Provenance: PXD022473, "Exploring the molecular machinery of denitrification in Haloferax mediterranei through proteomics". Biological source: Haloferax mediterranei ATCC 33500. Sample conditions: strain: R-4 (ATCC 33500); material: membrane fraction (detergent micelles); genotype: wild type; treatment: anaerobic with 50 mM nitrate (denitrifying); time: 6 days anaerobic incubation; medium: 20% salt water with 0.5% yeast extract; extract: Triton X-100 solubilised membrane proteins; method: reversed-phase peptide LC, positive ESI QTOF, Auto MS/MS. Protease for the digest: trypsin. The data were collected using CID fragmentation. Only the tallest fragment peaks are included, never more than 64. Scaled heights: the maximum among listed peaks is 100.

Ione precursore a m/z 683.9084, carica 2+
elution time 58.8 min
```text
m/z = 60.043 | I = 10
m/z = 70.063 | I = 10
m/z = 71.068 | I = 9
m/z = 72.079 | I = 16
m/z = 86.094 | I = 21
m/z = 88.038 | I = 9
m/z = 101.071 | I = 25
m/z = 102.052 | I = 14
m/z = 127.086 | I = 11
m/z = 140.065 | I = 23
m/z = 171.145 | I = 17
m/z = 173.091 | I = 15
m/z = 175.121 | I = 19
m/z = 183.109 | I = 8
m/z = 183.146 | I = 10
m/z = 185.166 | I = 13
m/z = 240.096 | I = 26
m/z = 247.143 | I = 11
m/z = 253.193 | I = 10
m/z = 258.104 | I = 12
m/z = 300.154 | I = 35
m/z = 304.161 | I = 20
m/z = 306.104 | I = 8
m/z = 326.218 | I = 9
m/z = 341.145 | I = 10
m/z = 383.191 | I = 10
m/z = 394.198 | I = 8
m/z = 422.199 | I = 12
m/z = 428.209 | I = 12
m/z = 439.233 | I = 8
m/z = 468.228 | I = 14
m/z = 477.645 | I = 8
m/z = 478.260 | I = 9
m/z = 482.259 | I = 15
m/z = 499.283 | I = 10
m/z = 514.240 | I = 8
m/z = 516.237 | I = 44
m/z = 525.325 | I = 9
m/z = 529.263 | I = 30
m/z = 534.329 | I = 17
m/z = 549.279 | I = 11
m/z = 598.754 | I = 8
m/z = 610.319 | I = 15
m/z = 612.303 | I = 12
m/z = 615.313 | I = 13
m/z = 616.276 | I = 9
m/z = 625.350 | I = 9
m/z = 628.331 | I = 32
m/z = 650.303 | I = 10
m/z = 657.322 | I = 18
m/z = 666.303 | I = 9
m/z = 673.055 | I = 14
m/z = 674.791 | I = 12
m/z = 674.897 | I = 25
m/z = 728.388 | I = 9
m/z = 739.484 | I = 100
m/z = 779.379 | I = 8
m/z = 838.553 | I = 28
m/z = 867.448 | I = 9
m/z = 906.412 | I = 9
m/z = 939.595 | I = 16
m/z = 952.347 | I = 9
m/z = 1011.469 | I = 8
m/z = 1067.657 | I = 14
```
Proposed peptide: VAEQTVGPVIVVR (90%)
Chemical formula: C61H107N17O18 | Calculated mass: 1365.7980 Da | Mass error: +3.1 ppm | Matched intensity: 43% | Bonds covered: 5 of 12 | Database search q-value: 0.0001 | Measured neutral mass: 1365.802 Da
Ions assigned:
- 175.121: y1
- 739.484: y7
- 838.553: y8
- 939.595: y9
- 1067.657: y10
- 534.329: y10 2+
- 300.154: b3
- 428.209: b4
- 529.263: b5
- 628.331: b6
- 525.325: y10-H2O 2+
- 610.319: b6-H2O
- 674.897: parent-H2O 2+
- 70.063: imm(P)
- 72.079: imm(V)
- 86.094: imm(L/I)
- 101.071: imm(Q)